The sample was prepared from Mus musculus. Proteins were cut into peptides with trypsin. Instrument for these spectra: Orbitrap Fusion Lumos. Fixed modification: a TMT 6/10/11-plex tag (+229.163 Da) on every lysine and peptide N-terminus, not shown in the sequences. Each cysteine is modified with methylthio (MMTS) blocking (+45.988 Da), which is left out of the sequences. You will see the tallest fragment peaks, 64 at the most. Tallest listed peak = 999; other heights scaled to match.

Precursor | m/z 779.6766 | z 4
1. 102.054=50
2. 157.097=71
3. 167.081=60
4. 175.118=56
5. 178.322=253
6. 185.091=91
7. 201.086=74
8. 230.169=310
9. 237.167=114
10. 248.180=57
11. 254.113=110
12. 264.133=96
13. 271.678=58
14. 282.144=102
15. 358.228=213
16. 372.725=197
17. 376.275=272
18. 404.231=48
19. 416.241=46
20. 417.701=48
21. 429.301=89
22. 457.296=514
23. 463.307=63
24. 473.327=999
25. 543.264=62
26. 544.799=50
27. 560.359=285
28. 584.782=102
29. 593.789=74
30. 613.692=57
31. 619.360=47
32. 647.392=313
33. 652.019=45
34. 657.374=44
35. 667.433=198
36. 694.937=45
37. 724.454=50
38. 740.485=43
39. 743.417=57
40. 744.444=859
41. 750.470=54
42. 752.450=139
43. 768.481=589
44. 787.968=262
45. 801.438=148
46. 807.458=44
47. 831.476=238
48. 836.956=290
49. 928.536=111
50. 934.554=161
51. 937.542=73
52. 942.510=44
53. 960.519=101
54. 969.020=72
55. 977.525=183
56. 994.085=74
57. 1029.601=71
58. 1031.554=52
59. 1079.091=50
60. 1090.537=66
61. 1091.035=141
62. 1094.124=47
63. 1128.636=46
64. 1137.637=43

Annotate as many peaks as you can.
376.275 = y1 +K, 473.327 = y2 +P, 237.167 = y2++, 560.359 = y3 +S, 647.392 = y4 +S, 744.444 = y5 +P, 372.725 = y5++, 831.476 = y6 +S, 416.241 = y6++, 960.519 = y7 +E, 1031.554 = y8 +A, 358.228 = b1 +Q, 457.296 = b2 +V, 667.433 = b4 +PL, 768.481 = b5 +T, 801.438 = b10++, 836.956 = b11++ +A, 271.678 = y3-H2O++, 942.510 = y7-H2O, 750.470 = b5-H2O, 934.554 = b7-H3PO4, 694.937 = b9-H3PO4++, 752.450 = b10-H3PO4++, 787.968 = b11-H3PO4++, 937.542 = b14-H3PO4++, 977.525 = b14-H2O++, 994.085 = b15-H3PO4++, 1029.601 = b16-H3PO4++, 1094.124 = b17-H3PO4++, 1137.637 = b18-H3PO4++, 429.301 = a2, 740.485 = a5, 157.097 = internal-SP-CO, 167.081 = internal-SP-H2O, 185.091 = internal-SP, 201.086 = internal-AE, 102.054 = imm E, 230.169 = intact tag

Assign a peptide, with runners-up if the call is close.
QVPLTPS[+79.9663]PKDAPTTLAESPSSPK (firm)

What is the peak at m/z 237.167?
The m/z 237.167 peak is y2++, meaning the last 2 residues (PK), charge 2+.

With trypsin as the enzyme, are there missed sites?
No cut occurred after K9, so the count is 1.

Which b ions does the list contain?
b1, b2, b4, b5, b10 and b11.